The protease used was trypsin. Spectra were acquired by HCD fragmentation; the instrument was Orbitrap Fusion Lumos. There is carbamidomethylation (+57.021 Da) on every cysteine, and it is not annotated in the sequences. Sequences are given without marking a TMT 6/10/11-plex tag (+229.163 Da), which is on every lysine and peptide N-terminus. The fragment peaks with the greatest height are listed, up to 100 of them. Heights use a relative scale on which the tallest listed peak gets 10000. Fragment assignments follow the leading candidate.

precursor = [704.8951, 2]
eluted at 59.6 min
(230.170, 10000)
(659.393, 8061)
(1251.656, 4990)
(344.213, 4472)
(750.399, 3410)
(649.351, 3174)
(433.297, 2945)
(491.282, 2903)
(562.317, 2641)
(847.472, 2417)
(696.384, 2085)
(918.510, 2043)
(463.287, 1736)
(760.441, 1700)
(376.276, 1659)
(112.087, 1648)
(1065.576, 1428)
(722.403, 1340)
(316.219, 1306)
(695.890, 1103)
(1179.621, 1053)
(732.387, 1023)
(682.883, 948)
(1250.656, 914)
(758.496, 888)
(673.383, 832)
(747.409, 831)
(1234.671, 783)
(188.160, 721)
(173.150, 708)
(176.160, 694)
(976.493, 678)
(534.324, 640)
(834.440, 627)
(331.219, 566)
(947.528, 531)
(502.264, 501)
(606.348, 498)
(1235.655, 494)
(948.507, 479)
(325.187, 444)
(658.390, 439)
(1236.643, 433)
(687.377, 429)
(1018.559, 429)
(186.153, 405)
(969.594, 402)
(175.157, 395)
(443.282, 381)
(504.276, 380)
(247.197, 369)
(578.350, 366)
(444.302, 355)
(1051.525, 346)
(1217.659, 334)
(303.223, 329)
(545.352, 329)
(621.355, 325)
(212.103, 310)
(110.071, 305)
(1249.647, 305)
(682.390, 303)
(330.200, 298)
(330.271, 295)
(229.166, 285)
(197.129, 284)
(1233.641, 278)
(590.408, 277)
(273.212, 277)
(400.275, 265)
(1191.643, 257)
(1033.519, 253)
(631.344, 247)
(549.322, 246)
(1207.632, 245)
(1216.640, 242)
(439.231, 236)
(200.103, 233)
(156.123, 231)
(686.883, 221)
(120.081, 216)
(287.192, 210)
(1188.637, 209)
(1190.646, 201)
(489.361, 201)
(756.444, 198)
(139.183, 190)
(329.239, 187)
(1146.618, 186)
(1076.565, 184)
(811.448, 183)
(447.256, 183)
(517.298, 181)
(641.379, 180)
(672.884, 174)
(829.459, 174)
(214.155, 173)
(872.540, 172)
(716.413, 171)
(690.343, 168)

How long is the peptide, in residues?
It contains 9 residues.

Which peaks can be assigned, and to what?
376.28 y1 +K, 433.30 y2 +G, 659.39 y4 +PE, 330.20 y4++, 760.44 y5 +T, 918.51 y7 +AS, 1065.58 y8 +F, 344.21 b1 +N, 491.28 b2 +F, 562.32 b3 +A, 649.35 b4 +S, 750.40 b5 +T, 976.49 b7 +PE, 1033.52 b8 +G, 641.38 y4-H2O, 631.34 b4-H2O, 732.39 b5-H2O, 316.22 a1, 463.29 a2, 534.32 a3, 621.36 a4, 722.40 a5, 948.51 a7, 695.89 precursor-H2O++, 696.38 precursor-NH3++, 120.08 immonium F, 230.17 intact tag

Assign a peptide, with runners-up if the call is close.
NFASTPEGK
Assignment confidence: near certain, 99%

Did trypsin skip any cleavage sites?
Zero missed sites.

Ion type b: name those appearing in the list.
b1, b2, b3, b4, b5, b7 and b8.

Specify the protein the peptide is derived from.
C-phycocyanin alpha subunit (cpcA1, P13530), residues 74 to 82; it is shared, with other genes numbering 1.

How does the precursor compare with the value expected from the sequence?
Calculation gives m/z 704.8955, hence an error of -0.5 ppm.